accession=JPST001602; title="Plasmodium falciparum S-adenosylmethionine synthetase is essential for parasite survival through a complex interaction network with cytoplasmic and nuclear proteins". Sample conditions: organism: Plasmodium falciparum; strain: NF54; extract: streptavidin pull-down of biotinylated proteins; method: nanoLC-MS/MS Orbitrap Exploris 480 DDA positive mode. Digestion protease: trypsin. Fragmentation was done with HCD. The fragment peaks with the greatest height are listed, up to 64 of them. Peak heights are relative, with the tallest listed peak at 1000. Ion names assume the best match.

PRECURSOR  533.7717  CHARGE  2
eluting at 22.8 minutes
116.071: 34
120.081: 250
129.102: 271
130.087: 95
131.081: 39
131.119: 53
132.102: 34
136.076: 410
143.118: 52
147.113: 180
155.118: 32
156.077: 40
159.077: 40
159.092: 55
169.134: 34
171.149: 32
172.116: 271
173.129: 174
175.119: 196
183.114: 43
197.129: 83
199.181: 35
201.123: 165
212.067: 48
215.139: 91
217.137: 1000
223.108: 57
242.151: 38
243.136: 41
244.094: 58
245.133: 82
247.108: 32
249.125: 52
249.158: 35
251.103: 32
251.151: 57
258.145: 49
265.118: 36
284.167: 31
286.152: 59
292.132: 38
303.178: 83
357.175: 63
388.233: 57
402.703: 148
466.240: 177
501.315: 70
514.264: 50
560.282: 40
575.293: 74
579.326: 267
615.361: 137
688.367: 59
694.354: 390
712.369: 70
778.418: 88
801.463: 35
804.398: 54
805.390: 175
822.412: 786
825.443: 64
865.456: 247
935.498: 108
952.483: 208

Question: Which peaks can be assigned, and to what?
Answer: a2 217.137 | y6 822.412 | Y immonium 136.076 | y5 694.354 | y4 579.326 | y1 175.119 | y3 466.240 | y6-NH3 805.390 | y6-H2O(2+) 402.703 | y7 935.498 | y2 303.178 | b2 245.133 | IQD internal 357.175 | y2-NH3 286.152 | QD internal 244.094 | y6-H2O 804.398 | IQ internal 242.151 | YQ internal 292.132

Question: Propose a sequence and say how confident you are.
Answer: MIQDLYQR
Estimated probability: 99%